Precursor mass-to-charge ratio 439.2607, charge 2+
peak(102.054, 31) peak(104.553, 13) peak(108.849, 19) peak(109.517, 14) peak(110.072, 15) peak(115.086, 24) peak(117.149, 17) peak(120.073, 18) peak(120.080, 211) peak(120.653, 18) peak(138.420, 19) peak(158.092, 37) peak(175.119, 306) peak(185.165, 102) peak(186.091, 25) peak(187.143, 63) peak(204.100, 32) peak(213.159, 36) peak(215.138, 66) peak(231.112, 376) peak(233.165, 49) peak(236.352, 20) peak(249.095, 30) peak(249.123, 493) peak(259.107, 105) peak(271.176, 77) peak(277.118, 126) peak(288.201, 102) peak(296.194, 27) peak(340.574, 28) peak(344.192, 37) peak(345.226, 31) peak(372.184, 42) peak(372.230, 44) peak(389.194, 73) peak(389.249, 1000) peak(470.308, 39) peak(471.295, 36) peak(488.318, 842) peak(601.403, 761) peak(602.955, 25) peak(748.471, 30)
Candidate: EFLVTLR
Conf.: 0.99
PTMs: none
Theoretical neutral mass: 876.5069 Da
Bond coverage: 6 of 6
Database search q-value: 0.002
Neutral mass: 876.507 Da
Residues whose order the peaks leave open: none
Ion assignments: {"102.054": "a1", "120.080": "immonium F", "158.092": "y1-NH3", "175.119": "y1", "185.165": "internal LV-CO", "187.143": "internal TL-CO", "213.159": "internal LV", "215.138": "internal TL", "249.123": "a2", "259.107": "b2-H2O", "271.176": "y2-NH3", "277.118": "b2", "288.201": "y2", "389.249": "y3", "470.308": "y4-H2O", "471.295": "y4-NH3", "488.318": "y4", "601.403": "y5", "748.471": "y6"}

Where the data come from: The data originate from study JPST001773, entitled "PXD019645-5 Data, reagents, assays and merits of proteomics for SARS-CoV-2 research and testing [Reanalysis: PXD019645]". The protease used was trypsin. Analysis was carried out on Orbitrap Fusion Lumos.